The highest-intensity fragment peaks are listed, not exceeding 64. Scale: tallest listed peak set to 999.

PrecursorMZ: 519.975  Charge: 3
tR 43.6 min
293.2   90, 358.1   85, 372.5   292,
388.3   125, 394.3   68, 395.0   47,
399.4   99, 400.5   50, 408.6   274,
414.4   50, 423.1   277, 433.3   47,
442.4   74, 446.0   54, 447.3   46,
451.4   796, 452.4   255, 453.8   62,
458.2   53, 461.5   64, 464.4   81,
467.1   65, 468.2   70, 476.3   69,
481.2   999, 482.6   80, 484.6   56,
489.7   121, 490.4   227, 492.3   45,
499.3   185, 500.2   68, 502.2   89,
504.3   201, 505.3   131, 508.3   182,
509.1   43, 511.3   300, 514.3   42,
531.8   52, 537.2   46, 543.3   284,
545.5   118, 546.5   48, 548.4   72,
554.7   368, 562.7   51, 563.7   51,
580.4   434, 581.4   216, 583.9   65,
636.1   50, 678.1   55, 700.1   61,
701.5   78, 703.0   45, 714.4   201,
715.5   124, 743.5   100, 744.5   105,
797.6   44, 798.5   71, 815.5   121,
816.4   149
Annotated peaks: 451.4 [y(1) +K(+304.21)], 580.4 [y(2) +E], 743.5 [y(3) +Y], 372.5 [y(3)++], 504.3 [b(2) +(+304.21)-QA], 714.4 [b(4) +PL], 815.5 [b(5) +T], 408.6 [b(5)++], 554.7 [b(7)++ +YE], 399.4 [b(5)-H2O++], 545.5 [b(7)-H2O++], 476.3 [a(2)], 452.4 [y(1) M+1], 581.4 [y(2) M+1]
Candidates:
1. (+304.21)-QAPLTYEK(+304.21) (prob. 99%)
Molecular formula: C59[13C]14H118N12[15N]4O20
Calculated mass: 1556.9059 Da
Bond coverage: 5 of 7
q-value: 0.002
Neutral mass: 1556.903 Da
Stretches of unproven order: Q1-A2, P3-L4

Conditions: Taxon: Homo sapiens. Recorded for this sample: strain: HEK293T; material: cell lysate, soluble fraction after heating; treatment: thermal gradient 42-62 °C (PISA); fraction: 3. The peptides result from digestion with trypsin. The instrument in this experiment was Orbitrap Eclipse; ions were fragmented by CID. Expect fragment mass errors of up to 0.5 m/z.